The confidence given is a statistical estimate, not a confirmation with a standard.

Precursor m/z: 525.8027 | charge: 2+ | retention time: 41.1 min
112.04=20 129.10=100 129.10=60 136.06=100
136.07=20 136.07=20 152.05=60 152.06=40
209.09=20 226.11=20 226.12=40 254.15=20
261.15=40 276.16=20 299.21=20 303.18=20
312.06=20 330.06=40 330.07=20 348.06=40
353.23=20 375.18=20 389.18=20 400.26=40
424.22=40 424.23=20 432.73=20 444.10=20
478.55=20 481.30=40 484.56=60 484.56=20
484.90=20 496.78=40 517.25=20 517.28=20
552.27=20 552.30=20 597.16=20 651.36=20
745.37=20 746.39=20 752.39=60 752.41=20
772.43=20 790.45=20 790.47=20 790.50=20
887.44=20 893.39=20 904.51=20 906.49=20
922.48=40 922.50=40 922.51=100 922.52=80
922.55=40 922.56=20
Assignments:
ion	m/z
y2	261.15
y3	424.22
y4	552.27
y6	752.39
y8	922.50
b3	299.21
b4	400.26
b7	790.45
y1-H2O	129.10
b5-H2O	481.30
b7-H2O	772.43
parent-NH3++	517.28
ID: KGLTVQYNK
Assignment confidence: 99%
Molecular formula: C47H79N13O14
Monoisotopic mass: 1049.5869 Da
Precursor mass error: +3.7 ppm
Bond coverage: 6 of 8
Species: Chlamydomonas reinhardtii

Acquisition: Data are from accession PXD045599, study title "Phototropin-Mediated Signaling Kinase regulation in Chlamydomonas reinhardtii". Sample source (organism): Chlamydomonas reinhardtii. Digested with trypsin. Data were collected on TripleTOF 5600.